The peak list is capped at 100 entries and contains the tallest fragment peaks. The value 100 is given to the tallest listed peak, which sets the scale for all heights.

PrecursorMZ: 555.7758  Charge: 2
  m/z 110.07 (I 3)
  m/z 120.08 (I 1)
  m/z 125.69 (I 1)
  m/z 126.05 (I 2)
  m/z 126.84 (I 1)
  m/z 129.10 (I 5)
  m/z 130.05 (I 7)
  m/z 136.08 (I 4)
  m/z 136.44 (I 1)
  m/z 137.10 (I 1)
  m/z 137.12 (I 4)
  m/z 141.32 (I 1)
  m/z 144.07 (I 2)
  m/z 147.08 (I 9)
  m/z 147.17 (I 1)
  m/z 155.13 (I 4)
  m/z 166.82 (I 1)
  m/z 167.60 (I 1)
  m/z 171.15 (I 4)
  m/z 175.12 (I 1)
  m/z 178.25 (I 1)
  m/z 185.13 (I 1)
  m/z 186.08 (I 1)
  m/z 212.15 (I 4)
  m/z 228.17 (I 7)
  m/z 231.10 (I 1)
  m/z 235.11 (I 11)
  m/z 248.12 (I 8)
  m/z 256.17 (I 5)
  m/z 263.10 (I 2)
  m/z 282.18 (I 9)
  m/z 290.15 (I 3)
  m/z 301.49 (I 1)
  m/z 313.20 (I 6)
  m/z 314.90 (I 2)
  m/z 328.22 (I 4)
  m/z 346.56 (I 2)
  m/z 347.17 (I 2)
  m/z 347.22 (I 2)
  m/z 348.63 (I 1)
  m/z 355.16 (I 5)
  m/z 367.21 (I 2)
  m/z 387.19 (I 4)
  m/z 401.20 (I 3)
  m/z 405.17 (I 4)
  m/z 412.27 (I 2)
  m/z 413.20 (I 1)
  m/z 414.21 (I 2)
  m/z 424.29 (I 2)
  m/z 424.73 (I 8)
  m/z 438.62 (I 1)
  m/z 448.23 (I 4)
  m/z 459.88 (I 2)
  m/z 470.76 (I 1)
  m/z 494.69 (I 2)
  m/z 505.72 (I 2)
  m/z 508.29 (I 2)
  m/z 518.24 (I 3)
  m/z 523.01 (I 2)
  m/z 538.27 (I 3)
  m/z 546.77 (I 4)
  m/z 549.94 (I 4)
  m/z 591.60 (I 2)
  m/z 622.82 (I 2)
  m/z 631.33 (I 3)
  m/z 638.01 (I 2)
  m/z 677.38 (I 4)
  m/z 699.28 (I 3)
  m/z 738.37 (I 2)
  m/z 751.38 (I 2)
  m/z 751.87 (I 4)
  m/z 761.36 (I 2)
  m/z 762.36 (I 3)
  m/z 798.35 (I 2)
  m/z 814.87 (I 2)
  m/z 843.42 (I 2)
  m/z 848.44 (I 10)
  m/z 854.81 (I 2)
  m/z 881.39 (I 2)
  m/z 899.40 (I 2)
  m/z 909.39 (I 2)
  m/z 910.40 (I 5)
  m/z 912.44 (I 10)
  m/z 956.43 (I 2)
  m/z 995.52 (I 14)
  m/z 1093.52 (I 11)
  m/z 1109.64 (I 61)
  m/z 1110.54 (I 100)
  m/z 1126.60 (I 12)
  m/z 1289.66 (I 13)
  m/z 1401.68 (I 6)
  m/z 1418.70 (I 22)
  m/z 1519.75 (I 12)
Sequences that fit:
* DFGNHQVTGK(+8.01) | 0.99
Calculated monoisotopic mass: 1109.5345 Da
Matched intensity: 36%
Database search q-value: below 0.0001
Source protein: RAB11-binding protein RELCH (RELCH, Q9P260)
Annotation:
Imm-H 110.07
Imm-F 120.08
y(1)-18 137.12
y(1) 155.13
y(2) 212.15
a(2) 235.11
b(2) 263.10
y(3) 313.20
y(4) 412.27
y(8)^2+ 424.73
precursor-18^2+ 546.77
y(6) 677.38
b(6) 699.28
b(7) 798.35
y(8) 848.44
b(8)-18 881.39
b(8) 899.40
y(9) 995.52
precursor 1110.54

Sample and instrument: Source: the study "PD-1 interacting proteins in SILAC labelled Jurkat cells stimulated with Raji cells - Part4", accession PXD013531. The biological material was derived from Homo sapiens. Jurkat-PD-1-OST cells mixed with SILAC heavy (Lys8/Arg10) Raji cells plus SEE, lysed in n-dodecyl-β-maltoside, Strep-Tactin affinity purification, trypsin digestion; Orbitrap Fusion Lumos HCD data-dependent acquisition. Sample conditions: strain: Jurkat T cells with heavy-labelled Raji B cells; material: PD-1-OST affinity-purified complexes from cell lysate; extract: Strep-Tactin affinity purification. The protease here was trypsin. Recorded on Orbitrap Fusion Lumos. Where isotope peaks gave a fragment's charge, it was converted to its singly charged m/z.